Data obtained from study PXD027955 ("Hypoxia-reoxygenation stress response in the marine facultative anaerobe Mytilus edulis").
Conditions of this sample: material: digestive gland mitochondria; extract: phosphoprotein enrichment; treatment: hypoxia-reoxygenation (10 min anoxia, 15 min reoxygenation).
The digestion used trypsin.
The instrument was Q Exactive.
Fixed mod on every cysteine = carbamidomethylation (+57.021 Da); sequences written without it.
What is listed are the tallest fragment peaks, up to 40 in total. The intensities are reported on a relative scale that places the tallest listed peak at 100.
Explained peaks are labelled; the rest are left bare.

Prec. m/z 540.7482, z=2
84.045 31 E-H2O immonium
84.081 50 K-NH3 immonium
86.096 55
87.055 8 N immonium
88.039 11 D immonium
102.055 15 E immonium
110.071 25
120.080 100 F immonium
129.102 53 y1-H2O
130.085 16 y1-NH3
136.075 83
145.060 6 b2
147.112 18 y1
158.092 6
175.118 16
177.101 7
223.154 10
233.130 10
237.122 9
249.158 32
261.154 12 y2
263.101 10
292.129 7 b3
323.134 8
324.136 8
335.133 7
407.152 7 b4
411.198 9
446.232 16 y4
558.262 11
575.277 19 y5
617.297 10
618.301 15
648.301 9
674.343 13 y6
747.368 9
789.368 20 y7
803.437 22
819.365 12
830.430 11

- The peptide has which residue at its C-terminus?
  K = lysine.

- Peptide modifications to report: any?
  No modification to report.

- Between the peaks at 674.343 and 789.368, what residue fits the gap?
  Peak-to-peak difference 115.025; matches aspartate (D), residue mass 115.027.

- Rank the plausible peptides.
  - SGFDVEGQNK, 0.90

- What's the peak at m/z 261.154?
  Identity of m/z 261.154: y2 - the last 2 residues (NK), charge 1+.

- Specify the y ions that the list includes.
  y1, y2, y4, y5, y6 and y7.

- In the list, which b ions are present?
  b2, b3 and b4.